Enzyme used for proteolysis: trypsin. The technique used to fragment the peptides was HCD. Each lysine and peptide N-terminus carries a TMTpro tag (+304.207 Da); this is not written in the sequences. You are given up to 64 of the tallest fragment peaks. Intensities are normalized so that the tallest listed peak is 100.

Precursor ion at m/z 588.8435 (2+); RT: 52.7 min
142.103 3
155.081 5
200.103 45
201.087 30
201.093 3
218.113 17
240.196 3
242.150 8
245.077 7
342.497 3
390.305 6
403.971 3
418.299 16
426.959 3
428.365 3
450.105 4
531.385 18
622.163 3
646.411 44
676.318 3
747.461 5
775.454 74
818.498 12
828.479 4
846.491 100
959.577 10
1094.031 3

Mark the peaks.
{"218.113": "y_2", "418.299": "b_1", "531.385": "b_2", "646.411": "b_3", "775.454": "b_4", "846.491": "b_5", "959.577": "b_6", "200.103": "y_2-18", "201.087": "y_2-17", "828.479": "b_5-18", "390.305": "a_1", "747.461": "a_4", "818.498": "a_5", "242.150": "int. IQ", "245.077": "int. DE"}

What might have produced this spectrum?
#1 LLDEAIQA: secure, 99%

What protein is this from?
Vacuolar protein sorting-associated protein 35 (Vps35, Q9EQH3), residues 15 to 22.

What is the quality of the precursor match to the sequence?
The deviation from the calculated m/z of 588.8434 is +0.2 ppm.

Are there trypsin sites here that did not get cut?
It has none.

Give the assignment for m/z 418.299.
The peak at m/z 418.299 is assigned to b_1, which represents the first residue (L), charge 1+.